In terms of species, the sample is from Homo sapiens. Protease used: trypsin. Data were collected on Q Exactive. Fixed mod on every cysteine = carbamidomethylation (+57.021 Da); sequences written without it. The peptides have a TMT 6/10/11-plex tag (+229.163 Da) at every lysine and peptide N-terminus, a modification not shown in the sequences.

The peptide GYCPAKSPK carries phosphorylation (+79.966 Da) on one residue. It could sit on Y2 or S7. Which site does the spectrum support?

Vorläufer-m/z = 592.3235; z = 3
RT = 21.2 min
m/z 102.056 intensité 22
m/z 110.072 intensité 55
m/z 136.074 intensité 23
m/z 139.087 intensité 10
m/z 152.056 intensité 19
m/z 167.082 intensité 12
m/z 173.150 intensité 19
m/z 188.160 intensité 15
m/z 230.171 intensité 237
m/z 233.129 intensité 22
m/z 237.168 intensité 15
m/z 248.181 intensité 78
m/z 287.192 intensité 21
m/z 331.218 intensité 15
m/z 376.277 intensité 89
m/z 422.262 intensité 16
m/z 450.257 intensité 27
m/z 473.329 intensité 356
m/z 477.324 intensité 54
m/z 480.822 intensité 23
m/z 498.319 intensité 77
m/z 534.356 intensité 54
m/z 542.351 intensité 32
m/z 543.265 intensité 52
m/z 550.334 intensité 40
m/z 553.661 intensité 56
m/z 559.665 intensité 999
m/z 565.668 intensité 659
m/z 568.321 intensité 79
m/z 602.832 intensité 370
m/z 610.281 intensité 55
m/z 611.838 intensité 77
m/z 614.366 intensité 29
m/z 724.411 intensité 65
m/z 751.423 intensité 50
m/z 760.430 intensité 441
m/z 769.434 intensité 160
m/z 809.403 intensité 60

A modification at S7 accounts for b2 at 450.257, b6++ at 568.321 and b3 at 610.281, whereas one at Y2 does not. The site is S7, and the peptide is written GYCPAKS[+79.9663]PK.

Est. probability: 0.99
Explained peaks: [(559.665, "prec-H3PO4+++"), (602.832, "b7-H3PO4++"), (473.329, "y2"), (230.171, "cleaved tag"), (376.277, "y1"), (568.321, "b6++"), (610.281, "b3"), (534.356, "y6-H3PO4++"), (542.351, "y3-H3PO4"), (614.366, "y7-H3PO4++"), (450.257, "b2"), (136.074, "Imm-Y"), (287.192, "b1"), (422.262, "a2"), (237.168, "y2++")]